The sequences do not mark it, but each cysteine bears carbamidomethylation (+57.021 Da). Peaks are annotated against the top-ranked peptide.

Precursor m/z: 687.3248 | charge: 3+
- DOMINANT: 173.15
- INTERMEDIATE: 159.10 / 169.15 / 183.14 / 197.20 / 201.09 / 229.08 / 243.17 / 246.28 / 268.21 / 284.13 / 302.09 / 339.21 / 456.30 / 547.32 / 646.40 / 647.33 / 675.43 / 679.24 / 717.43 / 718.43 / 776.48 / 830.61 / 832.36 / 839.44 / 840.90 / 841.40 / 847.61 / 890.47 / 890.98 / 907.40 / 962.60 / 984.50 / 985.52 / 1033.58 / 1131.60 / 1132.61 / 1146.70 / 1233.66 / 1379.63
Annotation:
246.28 y2 +VK
675.43 y7
776.48 y8 +T
907.40 y9 +M
229.08 y2-NH3
890.47 y9-NH3
Shortlist:
1. DDLYAADEIFMTGTAAEVK | 60%

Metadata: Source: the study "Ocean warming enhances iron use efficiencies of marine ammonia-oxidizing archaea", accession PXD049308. Organism: Nitrosopumilus maritimus SCM1. The proteins were cleaved with trypsin. Measured on Orbitrap Fusion. MS2 resolution: low (0.5 m/z tolerance).